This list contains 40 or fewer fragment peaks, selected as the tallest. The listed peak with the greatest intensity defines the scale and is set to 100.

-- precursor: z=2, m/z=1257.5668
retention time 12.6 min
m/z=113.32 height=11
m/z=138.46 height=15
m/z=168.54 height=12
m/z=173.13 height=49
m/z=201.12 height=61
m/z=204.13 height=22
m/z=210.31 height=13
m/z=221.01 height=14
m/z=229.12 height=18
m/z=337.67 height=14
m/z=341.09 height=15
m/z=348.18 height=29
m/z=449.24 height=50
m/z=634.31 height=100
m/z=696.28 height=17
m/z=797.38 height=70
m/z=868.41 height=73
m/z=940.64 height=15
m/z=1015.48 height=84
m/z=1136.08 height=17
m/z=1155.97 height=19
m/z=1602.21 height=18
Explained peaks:
634.31: y7
1015.48: y10
868.41: y9
797.38: y8
201.12: b2
449.24: y5
173.13: a2
348.18: y4
204.13: y2
229.12: int. VE
Likeliest peptide: SIVESC(+57.02)MSGYNGTIFAYGQTGSGK (90%)
Mods: carbamidomethylation on C6
Calculated mass: 2513.1203 Da
Share of listed intensity explained: 76%
Bonds covered: 8 of 23
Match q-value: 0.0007
Residues whose order the peaks leave open: S1-I2, V3-I14, G18-Q19, G21-S22, G23-K24

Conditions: Cell lysate digested and fractionated offline (about 48 fractions); fractions analysed by LC-MS/MS on an Orbitrap Fusion Lumos, processed with MaxQuant. Protein cleavage by trypsin. Acquired on Orbitrap Fusion Lumos.